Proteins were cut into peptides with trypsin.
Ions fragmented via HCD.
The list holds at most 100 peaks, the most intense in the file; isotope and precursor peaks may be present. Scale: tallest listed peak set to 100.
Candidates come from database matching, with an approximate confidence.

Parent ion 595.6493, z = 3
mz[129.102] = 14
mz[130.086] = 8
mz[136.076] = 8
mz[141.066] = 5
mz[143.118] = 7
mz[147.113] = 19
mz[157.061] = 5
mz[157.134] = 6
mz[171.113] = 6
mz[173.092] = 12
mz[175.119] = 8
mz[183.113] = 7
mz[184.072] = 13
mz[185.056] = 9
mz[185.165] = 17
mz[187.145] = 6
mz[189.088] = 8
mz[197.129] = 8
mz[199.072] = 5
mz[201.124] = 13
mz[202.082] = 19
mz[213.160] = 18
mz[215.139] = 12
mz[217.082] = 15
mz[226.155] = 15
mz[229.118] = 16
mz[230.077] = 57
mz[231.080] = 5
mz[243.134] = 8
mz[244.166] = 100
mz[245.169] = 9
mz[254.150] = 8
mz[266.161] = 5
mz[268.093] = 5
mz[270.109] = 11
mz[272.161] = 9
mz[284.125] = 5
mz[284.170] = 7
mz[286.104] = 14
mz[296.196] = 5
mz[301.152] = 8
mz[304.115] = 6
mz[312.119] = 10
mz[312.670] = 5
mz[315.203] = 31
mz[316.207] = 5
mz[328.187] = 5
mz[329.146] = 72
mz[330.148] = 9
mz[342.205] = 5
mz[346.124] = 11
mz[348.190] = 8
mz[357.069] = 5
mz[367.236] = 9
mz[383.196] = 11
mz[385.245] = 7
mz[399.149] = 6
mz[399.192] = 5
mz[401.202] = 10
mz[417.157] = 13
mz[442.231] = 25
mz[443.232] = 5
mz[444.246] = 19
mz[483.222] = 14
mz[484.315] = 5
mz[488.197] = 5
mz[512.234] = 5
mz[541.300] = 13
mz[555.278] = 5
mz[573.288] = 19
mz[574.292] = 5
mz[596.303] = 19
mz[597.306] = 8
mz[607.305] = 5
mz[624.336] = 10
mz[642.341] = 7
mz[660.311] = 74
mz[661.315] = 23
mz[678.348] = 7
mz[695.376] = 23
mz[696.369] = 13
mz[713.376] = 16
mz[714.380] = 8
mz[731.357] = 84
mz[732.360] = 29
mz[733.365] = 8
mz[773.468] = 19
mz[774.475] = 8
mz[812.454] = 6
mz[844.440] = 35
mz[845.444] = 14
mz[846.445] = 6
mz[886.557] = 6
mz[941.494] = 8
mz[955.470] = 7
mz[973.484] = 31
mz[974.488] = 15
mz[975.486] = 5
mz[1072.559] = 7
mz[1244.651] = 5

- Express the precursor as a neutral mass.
  1783.926 Da, calculated as (m/z − 1.00728) × 3.

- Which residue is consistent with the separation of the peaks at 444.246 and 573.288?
  Peak-to-peak difference 129.042; matches glutamate (E), residue mass 129.043.

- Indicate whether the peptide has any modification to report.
  No modification to report.

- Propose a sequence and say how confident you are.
    NDVLVTAVELASEEAPK	99%

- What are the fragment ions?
  * 129.102 = y1-H2O
* 130.086 = y1-NH3
* 143.118 = internal-AV-CO
* 147.113 = y1
* 171.113 = internal-AV
* 173.092 = internal-TA
* 183.113 = internal-VT-H2O
* 185.165 = internal-VL-CO
* 189.088 = internal-SE-CO
* 199.072 = internal-SE-H2O
* 201.124 = internal-VT
* 202.082 = a2
* 213.160 = internal-VL
* 215.139 = internal-EL-CO
* 217.082 = internal-SE
* 226.155 = y2-H2O
* 229.118 = internal-VE
* 230.077 = b2
* 231.080 = b2 iso1
* 243.134 = internal-EL
* 244.166 = y2
* 245.169 = y2 iso1
* 254.150 = internal-VTA-H2O
* 272.161 = internal-VTA
* 301.152 = a3
* 312.119 = b3-NH3
* 315.203 = y3
* 316.207 = y3 iso1
* 328.187 = internal-DVL
* 329.146 = b3
* 330.148 = b3 iso1
* 342.205 = internal-VEL
* 346.124 = internal-SEE
* 385.245 = internal-LVTA
* 401.202 = internal-TAVE
* 442.231 = b4
* 443.232 = b4 iso1
* 444.246 = y4
* 541.300 = b5
* 555.278 = y5-H2O
* 573.288 = y5
* 574.292 = y5 iso1
* 624.336 = b6-H2O
* 642.341 = b6
* 695.376 = b7-H2O
* 731.357 = y7
* 732.360 = y7 iso1
* 733.365 = y7 iso2
* 812.454 = b8
* 844.440 = y8
* 845.444 = y8 iso1
* 846.445 = y8 iso2
* 941.494 = b9
* 955.470 = y9-H2O
* 973.484 = y9
* 974.488 = y9 iso1
* 975.486 = y9 iso2
* 1072.559 = y10

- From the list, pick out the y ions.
  y1, y2, y3, y4, y5, y7, y8, y9 and y10.

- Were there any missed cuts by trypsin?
  No, none.

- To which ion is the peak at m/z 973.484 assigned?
  m/z 973.484 is identified as y9, representing the last 9 residues (ELASEEAPK), charge 1+.

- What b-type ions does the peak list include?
  b2, b3, b4, b5, b6, b8 and b9.